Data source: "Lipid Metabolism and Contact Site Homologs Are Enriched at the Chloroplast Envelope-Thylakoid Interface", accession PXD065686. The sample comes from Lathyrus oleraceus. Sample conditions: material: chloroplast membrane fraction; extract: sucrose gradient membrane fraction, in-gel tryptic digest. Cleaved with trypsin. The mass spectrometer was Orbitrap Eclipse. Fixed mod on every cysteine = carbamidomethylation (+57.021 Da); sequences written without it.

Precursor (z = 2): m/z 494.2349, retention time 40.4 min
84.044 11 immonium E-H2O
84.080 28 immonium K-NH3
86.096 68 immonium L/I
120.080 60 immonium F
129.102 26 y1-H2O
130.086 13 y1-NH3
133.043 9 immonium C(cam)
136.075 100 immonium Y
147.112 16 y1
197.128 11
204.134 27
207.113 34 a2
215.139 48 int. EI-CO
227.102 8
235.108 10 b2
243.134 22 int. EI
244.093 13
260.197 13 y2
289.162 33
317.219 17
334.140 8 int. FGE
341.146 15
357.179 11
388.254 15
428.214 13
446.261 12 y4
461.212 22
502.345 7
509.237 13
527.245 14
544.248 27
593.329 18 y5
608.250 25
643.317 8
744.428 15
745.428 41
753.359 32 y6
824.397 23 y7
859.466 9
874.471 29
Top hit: YACFGEIK
Probability correct: 0.99
Formula: C45H66N10O13S
Mass error: +2.1 ppm
Intensity explained: 60%
Taxon: Pisum sativum
Measured neutral mass: 986.455 Da